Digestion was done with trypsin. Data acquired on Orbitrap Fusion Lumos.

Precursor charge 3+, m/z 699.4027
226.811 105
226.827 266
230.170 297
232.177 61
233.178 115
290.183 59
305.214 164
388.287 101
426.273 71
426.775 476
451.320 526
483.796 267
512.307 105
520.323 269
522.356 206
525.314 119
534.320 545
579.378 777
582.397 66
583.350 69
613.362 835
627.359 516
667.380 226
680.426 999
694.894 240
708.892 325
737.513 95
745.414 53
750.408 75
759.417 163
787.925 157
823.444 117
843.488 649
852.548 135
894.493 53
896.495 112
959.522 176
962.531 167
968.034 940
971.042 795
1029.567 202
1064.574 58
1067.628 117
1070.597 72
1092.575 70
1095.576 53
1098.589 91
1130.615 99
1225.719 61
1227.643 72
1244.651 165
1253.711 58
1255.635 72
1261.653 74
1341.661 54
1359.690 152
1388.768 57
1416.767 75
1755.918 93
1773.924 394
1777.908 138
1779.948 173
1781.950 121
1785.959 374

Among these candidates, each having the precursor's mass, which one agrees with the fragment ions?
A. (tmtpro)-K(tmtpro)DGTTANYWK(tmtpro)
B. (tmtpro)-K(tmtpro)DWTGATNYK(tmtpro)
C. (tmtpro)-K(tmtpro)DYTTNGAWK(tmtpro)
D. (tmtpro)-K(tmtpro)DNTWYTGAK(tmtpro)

D, that is, (tmtpro)-K(tmtpro)DNTWYTGAK(tmtpro). Matching b and y ions: 7 for A, 7 for B, 9 for C and 22 for D.

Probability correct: 99%
Fragment ions:
intact tag	305.214
b2^2	426.775
y1	451.320
b3^2	483.796
y2	522.356
b4-H2O^2	525.314
b4^2	534.320
y3	579.378
b5^2	627.359
y4	680.426
b6^2	708.892
b1	737.513
b7-H2O^2	750.408
b7^2	759.417
b8^2	787.925
b9^2	823.444
y5	843.488
b2	852.548
y6	1029.567
b4	1067.628
y7	1130.615
a5	1225.719
y8	1244.651
b5	1253.711
y9	1359.690
b6	1416.767